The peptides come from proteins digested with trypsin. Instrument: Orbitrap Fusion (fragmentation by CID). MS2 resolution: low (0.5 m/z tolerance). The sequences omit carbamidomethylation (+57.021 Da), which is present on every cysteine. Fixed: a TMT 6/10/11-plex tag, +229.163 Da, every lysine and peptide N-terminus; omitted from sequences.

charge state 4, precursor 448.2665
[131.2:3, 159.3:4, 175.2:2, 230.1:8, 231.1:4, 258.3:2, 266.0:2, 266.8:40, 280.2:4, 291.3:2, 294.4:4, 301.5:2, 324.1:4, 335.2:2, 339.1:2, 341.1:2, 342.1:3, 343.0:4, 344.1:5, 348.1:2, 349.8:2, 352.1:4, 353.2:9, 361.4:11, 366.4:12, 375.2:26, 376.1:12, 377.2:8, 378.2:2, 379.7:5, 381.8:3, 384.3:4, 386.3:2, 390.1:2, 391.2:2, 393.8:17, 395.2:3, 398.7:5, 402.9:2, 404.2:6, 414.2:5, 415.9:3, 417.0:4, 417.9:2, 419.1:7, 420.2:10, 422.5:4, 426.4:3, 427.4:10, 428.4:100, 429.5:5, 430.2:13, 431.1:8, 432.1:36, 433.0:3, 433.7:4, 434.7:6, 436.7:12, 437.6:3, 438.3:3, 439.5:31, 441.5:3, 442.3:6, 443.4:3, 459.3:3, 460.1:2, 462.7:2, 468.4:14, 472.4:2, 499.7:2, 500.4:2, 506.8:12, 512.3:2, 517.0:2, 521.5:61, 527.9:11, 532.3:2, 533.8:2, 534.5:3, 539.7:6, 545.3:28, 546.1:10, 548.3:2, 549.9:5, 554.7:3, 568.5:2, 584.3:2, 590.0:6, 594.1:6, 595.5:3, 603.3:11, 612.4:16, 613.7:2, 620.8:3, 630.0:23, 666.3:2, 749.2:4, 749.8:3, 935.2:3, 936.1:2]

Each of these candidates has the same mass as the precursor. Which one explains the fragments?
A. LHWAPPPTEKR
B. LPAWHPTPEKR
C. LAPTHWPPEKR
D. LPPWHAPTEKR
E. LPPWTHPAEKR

The peptide is LAPTHWPPEKR (C). Ion types: b and y; matched: 13 for A, 11 for B, 21 for C, 10 for D and 8 for E.

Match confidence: strong, 95%
Fragment annotation:
y1 175.2
y2²⁺ 266.8
b5-H2O²⁺ 366.4
b5²⁺ 375.2
y7³⁺ 393.8
b2 414.2
y8³⁺ 427.4
y5²⁺ 428.4
b6²⁺ 468.4
y6²⁺ 521.5
y2 532.3
y7²⁺ 590.0
b4 612.4
b9²⁺ 630.0